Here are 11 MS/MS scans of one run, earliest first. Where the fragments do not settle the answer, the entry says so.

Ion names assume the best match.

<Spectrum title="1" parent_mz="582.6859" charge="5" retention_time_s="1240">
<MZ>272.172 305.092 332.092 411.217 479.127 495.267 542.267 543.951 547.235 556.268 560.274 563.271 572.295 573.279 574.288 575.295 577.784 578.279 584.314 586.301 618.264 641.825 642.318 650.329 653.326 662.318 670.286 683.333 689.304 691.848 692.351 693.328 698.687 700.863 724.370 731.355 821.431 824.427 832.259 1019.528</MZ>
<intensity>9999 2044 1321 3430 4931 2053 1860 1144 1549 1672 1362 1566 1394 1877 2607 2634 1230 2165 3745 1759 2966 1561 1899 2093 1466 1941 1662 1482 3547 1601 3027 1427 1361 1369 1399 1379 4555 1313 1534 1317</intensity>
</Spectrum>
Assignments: 495.267 = y4, 653.326 = y6, 724.370 = y7, 821.431 = y8, 411.217 = y8^2, 1019.528 = y10, 662.318 = y13^2, 586.301 = b11^2, 650.329 = b12^2, 700.863 = b13^2, 573.279 = y12-18^2, 542.267 = b10-17^2, 577.784 = b11-17^2, 641.825 = b12-17^2, 691.848 = b13-18^2, 692.351 = b13-17^2, 305.092 = internal C(cam)GS
Assignment: QNHIKPSHSAAQTWC(cam)GSPTPASAPNHK, 0.90
Monoisotopic mass: 2908.3787 Da
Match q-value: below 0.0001
Source protein: N-terminal EF-hand calcium-binding protein 2 (NECAB2, Q7Z6G3)
Protein positions: 200-226
Protein's organism: Homo sapiens
Observed mass: 2908.393 Da

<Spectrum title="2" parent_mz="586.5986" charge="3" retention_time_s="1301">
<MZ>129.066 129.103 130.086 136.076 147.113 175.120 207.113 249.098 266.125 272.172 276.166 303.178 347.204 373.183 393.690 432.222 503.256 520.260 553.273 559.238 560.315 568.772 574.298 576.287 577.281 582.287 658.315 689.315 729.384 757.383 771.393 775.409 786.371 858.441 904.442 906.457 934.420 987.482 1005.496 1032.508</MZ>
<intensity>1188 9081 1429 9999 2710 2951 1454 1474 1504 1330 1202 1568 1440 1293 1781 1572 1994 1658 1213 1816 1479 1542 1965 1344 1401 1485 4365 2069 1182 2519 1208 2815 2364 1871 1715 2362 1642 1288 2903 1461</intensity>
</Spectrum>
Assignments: 175.120 = y1, 373.183 = b3, 858.441 = b7, 1005.496 = b8, 503.256 = b8^2, 987.482 = b8-18
Assignment: SEREKLDFSDC(cam)TDR, 0.70
Observed mass: 1756.774 Da

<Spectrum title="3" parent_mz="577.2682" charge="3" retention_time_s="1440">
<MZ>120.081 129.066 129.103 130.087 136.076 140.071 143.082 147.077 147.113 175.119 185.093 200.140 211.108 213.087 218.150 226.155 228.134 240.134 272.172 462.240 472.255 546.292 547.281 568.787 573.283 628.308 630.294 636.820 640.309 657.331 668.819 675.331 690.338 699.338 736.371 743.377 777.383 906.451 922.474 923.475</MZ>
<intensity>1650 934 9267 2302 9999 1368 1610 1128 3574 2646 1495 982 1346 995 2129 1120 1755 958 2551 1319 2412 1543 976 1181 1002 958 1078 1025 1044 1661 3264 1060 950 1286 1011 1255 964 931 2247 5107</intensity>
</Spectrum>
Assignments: 147.113 = y1, 218.150 = y2, 906.451 = y7, 640.309 = y11^2, 668.819 = y12^2, 129.103 = y1-18, 130.087 = y1-17, 200.140 = y2-18, 636.820 = y12-64^2, 213.087 = b2-18, 136.076 = Imm-Y
Assignment: ETYGSGTQYHM(ox)QLAK, 0.90
Monoisotopic mass: 1728.7777 Da
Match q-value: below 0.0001
Observed mass: 1728.783 Da

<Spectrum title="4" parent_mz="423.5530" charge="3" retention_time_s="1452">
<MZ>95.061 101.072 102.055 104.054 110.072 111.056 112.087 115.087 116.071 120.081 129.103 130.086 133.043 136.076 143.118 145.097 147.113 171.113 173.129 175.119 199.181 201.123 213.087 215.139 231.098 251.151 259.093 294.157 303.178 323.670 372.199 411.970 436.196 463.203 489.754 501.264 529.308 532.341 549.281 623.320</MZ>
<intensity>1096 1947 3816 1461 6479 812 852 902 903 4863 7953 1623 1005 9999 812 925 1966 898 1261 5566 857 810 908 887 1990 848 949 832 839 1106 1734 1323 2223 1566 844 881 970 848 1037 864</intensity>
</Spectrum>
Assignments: 175.119 = y1, 436.196 = y3, 549.281 = y4, 323.670 = y5^2, 294.157 = b3, 623.320 = b6, 372.199 = y3-64, 129.103 = a2, 102.055 = Imm-E, 104.054 = Imm-M, 110.072 = Imm-H, 112.087 = Imm-R-17
Assignment: VGHLSEPLM(ox)NR, 0.99
Monoisotopic mass: 1267.6343 Da
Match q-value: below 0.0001
Source protein: FAST kinase domain-containing protein 4 (TBRG4, Q969Z0)
Protein positions: 231-241
Protein's organism: Homo sapiens
Observed mass: 1267.637 Da

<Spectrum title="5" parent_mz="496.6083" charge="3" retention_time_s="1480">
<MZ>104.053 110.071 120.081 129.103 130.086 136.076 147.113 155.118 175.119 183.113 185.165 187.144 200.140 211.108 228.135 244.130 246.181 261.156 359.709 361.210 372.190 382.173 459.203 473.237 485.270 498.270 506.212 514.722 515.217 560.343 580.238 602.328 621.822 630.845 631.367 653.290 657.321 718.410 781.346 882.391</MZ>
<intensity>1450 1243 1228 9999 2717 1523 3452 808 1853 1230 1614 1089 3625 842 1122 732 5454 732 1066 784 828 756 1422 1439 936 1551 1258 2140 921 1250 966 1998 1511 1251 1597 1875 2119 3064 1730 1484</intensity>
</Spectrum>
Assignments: 147.113 = y1, 246.181 = y2, 361.210 = y3, 560.343 = y5, 718.410 = y7, 359.709 = y7^2, 630.845 = y12^2, 228.135 = b2, 485.270 = b4, 657.321 = b6, 621.822 = b12^2, 129.103 = y1-18, 130.086 = y1-17, 211.108 = b2-17, 200.140 = a2, 244.130 = internal KD
Assignment: NLKEDGISAAKDVK, 0.99
Monoisotopic mass: 1486.7991 Da
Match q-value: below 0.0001
Observed mass: 1486.803 Da

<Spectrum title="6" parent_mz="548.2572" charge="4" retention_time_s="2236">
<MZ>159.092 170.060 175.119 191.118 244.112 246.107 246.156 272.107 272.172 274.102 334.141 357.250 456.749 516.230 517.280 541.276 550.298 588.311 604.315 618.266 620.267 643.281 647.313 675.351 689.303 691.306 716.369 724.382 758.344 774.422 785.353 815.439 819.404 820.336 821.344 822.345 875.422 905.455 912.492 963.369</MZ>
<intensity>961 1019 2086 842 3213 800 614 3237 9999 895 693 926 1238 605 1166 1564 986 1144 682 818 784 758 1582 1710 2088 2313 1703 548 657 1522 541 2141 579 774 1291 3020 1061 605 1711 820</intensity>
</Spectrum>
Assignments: 357.250 = y3, 517.280 = y4, 604.315 = y5, 675.351 = y6, 774.422 = y7, 905.455 = y8, 516.230 = y17^4, 643.281 = b10^2, 758.344 = b12^2, 272.107 = b2-17, 785.353 = b13-17^2
Assignment: KC(cam)HFC(cam)QSISHMVASC(cam)PLK, 0.90
Monoisotopic mass: 2189.0002 Da
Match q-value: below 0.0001
Source protein: Protein lin-28 homolog A (LIN28A, Q9H9Z2)
Protein positions: 160-177
Protein's organism: Homo sapiens
Observed mass: 2189.000 Da

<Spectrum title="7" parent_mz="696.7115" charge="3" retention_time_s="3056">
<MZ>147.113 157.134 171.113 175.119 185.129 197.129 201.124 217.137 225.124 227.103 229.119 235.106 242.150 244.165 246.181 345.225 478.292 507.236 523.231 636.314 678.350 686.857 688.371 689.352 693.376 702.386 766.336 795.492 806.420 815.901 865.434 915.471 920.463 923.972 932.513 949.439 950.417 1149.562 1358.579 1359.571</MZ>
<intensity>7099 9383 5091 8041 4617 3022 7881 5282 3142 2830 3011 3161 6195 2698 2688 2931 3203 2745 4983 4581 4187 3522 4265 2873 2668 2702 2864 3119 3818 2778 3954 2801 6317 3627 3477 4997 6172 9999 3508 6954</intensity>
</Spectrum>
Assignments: 147.113 = y1, 246.181 = y2, 923.972 = y17^2, 815.901 = b15^2, 865.434 = b16^2
Assignment: KIYAVEASTMAQHAEVLVK, 0.90
Monoisotopic mass: 2087.1085 Da
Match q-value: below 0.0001
Observed mass: 2087.113 Da

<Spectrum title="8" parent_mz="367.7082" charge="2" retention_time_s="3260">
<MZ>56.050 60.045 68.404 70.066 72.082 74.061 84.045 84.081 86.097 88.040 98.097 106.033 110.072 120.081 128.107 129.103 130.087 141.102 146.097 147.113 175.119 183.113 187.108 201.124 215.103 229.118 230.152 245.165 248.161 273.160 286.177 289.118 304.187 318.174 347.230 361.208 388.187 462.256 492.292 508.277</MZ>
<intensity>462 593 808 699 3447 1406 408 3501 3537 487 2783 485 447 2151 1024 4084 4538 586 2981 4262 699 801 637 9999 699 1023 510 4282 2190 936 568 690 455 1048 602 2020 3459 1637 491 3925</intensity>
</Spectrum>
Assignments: 147.113 = y1, 248.161 = y2, 347.230 = y3, 462.256 = y4, 273.160 = b3, 388.187 = b4, 129.103 = y1-18, 130.087 = y1-17, 230.152 = y2-18, 60.045 = a1, 245.165 = a3, 72.082 = Imm-V, 74.061 = Imm-T, 84.081 = Imm-K-17, 88.040 = Imm-D
Assignment: SGKDVTK, 0.98
Monoisotopic mass: 733.3970 Da
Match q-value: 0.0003
Source protein: Protein SETSIP (SETSIP, P0DME0)
Protein positions: 175-181
Protein's organism: Homo sapiens
Observed mass: 733.402 Da

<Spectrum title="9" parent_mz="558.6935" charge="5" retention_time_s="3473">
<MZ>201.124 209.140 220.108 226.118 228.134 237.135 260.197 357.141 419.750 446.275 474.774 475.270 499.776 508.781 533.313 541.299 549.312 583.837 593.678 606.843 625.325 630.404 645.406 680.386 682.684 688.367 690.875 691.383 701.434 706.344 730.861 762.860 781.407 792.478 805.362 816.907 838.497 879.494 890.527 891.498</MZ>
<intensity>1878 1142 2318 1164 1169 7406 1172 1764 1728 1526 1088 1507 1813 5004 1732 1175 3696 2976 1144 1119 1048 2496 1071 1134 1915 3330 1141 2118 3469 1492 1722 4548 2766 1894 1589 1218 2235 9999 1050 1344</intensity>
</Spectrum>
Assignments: 446.275 = y4, 630.404 = y6, 701.434 = y7, 838.497 = y8, 419.750 = y8^2, 533.313 = y10^2, 583.837 = y11^2, 762.860 = b13^2, 474.774 = y9-18^2, 475.270 = y9-17^2
Assignment: LM(ox)DLLDRHVEDGNVTVQHAALSALR, 0.90
Monoisotopic mass: 2788.4290 Da
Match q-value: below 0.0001
Observed mass: 2788.431 Da

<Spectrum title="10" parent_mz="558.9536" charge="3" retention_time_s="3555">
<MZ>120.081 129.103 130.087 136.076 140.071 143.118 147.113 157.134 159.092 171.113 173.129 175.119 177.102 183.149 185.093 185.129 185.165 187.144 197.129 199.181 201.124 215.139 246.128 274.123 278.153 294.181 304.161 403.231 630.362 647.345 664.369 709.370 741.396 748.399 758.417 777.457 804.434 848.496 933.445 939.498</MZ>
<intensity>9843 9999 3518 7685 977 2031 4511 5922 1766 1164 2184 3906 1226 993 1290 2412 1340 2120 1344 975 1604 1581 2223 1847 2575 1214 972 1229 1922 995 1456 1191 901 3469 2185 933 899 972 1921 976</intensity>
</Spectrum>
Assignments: 147.113 = y1, 278.153 = y2, 939.498 = y8, 129.103 = y1-18, 130.087 = y1-17, 120.081 = Imm-F, 136.076 = Imm-Y
Assignment: QTEYTLTGLKFDMK, 0.60
Observed mass: 1673.839 Da

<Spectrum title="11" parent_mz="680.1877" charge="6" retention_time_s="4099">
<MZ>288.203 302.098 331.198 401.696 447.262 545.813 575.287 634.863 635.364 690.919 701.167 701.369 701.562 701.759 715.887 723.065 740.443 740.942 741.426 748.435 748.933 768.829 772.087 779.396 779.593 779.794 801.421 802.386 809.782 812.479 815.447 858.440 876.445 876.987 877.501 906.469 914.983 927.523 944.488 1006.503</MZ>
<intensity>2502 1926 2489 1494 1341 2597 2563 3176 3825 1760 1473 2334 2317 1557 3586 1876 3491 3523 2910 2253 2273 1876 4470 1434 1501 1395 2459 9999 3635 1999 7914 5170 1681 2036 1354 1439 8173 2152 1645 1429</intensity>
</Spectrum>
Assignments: 288.203 = y2, 690.919 = y11^2, 748.435 = y12^2, 812.479 = y13^2, 927.523 = y15^2, 723.065 = y18^3, 772.087 = y19^3, 809.782 = y20^3, 575.287 = b5, 768.829 = b13^2, 748.933 = y12^2 13C
Assignment: AIM(ox)KDPDDHTVC(cam)HLLFANQTEKDILLRPELEELR, 0.90
Monoisotopic mass: 4075.0507 Da
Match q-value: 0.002
Source protein: NADH-cytochrome b5 reductase 3 (CYB5R3, P00387)
Protein positions: 193-226
Protein's organism: Homo sapiens
Observed mass: 4075.083 Da

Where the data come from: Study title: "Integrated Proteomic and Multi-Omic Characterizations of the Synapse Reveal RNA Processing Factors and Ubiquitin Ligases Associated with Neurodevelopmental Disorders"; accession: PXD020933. Species listed for the study: Homo sapiens and Mus musculus. The study maps the composition of the excitatory synapse by proteomics of postsynaptic density (PSD) preparations from human iPSC-derived induced neurons and third-trimester fetal human cortex. It also maps the interactors of the neurodevelopmental disorder proteins CUL3 and DDX3X by immunoprecipitation from adult mouse cortex, with IgG as control. Conditions of this sample: strain: hiPSC-derived induced neurons; material: induced neurons; time: 3 weeks; extract: postsynaptic density fraction. Enzymatic digestion was performed using trypsin. For these measurements the instrument was Q Exactive and fragmentation was done by HCD.